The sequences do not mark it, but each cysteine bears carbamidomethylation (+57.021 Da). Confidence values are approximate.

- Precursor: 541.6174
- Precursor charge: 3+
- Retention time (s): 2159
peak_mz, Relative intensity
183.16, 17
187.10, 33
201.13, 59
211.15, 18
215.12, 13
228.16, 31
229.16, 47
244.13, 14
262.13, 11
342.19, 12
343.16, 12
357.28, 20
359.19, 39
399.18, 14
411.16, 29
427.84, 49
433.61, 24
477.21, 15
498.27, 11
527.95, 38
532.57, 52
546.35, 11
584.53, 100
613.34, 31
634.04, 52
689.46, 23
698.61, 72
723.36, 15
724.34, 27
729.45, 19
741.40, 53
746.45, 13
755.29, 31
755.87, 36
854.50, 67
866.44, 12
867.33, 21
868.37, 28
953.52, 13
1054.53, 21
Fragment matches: y11++ = 584.53, y13++ = 698.61, y12++ = 634.04, y3 = 359.19, y10++ = 527.95, y14++ = 755.87, b2 = 228.16, y8++ = 433.61, y13-H2O++ = 689.46, y10 = 1054.53, b3 = 357.28, y7 = 729.45, b2-NH3 = 211.15, y9++ = 477.21, y2-H2O = 244.13, y14-H2O++ = 746.45, y9 = 953.52, y3-NH3 = 342.19, y8 = 866.44, y2 = 262.13
Plausible peptides:
1) LNEVITSHGAIEPDK (prob. 99%)
Mods: none
Monoisotopic mass: 1621.8312 Da
Precursor error: -0.5 ppm
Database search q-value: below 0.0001
Protein's organism: Mus musculus
Observed mass: 1621.830 Da
Stretches of unproven order: G9-E12, D14-K15

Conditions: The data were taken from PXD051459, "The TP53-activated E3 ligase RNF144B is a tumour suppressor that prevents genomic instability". Source species: Mus musculus. The sample: material: oncogene-expressing (E1A, HRas G12V) mouse embryonic fibroblasts; genotype: Rnf144b knockdown (shRNA); medium: DMEM with 10% FBS. Cleaved with trypsin. The fragmentation method was HCD, and the measurements were made on Orbitrap Eclipse. Fragments were measured at unit resolution, so match them within 0.5 m/z.